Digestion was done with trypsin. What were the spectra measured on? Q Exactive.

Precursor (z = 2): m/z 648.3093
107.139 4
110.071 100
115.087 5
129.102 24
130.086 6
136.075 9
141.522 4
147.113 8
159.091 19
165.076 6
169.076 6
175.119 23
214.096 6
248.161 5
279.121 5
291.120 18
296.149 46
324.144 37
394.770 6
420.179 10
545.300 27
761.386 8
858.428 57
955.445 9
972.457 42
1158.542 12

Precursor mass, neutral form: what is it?
The calculation (m/z − 1.00728) × 2 returns 1294.604 Da.

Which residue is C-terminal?
Residue: arginine (R).

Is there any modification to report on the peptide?
The answer is no.

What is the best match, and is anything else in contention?
HWNPTDEQIR (prob. 0.99)

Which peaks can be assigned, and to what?
110.071 is imm H | 159.091 is imm W | 175.119 is y1+ | 296.149 is a2+ | 324.144 is b2+ | 420.179 is b3-H2O+ | 545.300 is y4+ | 761.386 is y6+ | 858.428 is y7+ | 955.445 is y8-NH3+ | 972.457 is y8+ | 1158.542 is y9+

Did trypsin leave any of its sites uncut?
The peptide contains none.

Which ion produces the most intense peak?
At m/z 110.071: imm H, corresponding to the immonium ion of histidine.

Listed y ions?
y1, y4, y6, y7, y8 and y9.

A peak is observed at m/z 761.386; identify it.
m/z: 761.386 | Ion: y6+ | Description: the last 6 residues (TDEQIR), charge 1+